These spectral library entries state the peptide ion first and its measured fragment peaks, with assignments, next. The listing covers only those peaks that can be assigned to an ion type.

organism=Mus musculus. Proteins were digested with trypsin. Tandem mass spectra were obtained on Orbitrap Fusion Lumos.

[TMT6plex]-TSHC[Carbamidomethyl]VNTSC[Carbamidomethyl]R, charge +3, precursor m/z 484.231
133.043, 100 <Imm-C(cam)>; 175.119, 25 <y1>; 230.170, 25 <cleaved tag>; 278.159, 23 <b3^2>; 318.124, 18 <y2-17>;
331.219, 23 <b1>; 390.256, 32 <a2>; 400.240, 19 <b2-18>; 405.156, 12 <y3-17>; 418.251, 81 <b2>;
422.181, 13 <y3>; 523.229, 10 <y4>; 527.315, 43 <a3>; 537.299, 14 <b3-18>; 555.310, 63 <b3>;
620.247, 13 <y5-17>; 637.273, 42 <y5>; 736.342, 20 <y6>; 896.375, 11 <y7>
How sure: 99%

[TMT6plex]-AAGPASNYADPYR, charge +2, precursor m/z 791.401
136.076, 18 <Imm-Y>; 158.093, 6 <y1-17>; 175.119, 40 <y1>; 230.170, 50 <cleaved tag>; 233.129, 18 <internal PY-28>;
261.123, 9 <internal PY>; 273.213, 11 <a1>; 301.208, 22 <b1>; 321.156, 10 <y2-17>; 344.250, 9 <a2>;
372.245, 18 <b2>; 418.209, 17 <y3-17>; 429.267, 12 <b3>; 435.236, 100 <y3>; 526.318, 3 <b4>;
533.238, 4 <y4-17>; 569.364, 5 <a5>; 597.357, 5 <b5>; 684.392, 5 <b6>; 798.432, 10 <b7>;
1032.527, 4 <b9>; 1147.557, 8 <b10>
How sure: 99%

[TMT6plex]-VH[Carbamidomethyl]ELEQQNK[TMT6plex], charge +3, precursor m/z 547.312
230.171, 25 <cleaved tag>; 262.164, 100 <b2^2>; 301.245, 4 <a1>; 324.131, 2 <internal H[Carbamidomethyl]E>; 326.685, 40 <b3^2>;
329.240, 12 <b1>; 376.277, 13 <y1>; 383.228, 12 <b4^2>; 447.749, 9 <b5^2>; 473.293, 3 <y2-17>;
490.320, 18 <y2>; 495.326, 2 <a2>; 511.779, 2 <b6^2>; 523.320, 6 <b2>; 601.352, 7 <y3-17>;
618.379, 9 <y3>; 624.368, 3 <a3>; 652.363, 16 <b3>; 729.411, 7 <y4-17>; 746.438, 4 <y4>;
765.447, 5 <b4>; 858.457, 2 <y5-17>; 875.480, 3 <y5>; 894.490, 5 <b5>
How sure: 90%

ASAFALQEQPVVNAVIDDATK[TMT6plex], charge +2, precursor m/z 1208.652
120.081, 44 <Imm-F>; 159.077, 17 <b2>; 169.134, 37 <internal PV-28>; 191.118, 22 <internal AF-28>; 197.129, 35 <internal PV>;
212.103, 53 <b3-18>; 219.113, 35 <internal AF>; 230.114, 26 <b3>; 230.170, 61 <cleaved tag>; 242.150, 19 <internal LQ>;
258.109, 31 <internal QE>; 285.156, 20 <internal VNA>; 288.135, 21 <internal SAF-18>; 290.150, 29 <internal AFA>; 306.146, 19 <internal SAF>;
325.188, 33 <internal QPV>; 359.172, 44 <b4-18>; 368.157, 26 <internal QEQ-18>; 376.276, 48 <y1>; 377.182, 34 <b4>;
384.225, 15 <internal VVNA>; 386.169, 16 <internal QEQ>; 430.209, 22 <b5-18>; 448.220, 25 <b5>; 477.324, 48 <y2>;
481.278, 26 <internal PVVNA>; 548.361, 100 <y3>; 663.389, 55 <y4>; 778.415, 34 <y5>; 891.496, 44 <y6>;
1175.647, 26 <y9>
How sure: 99%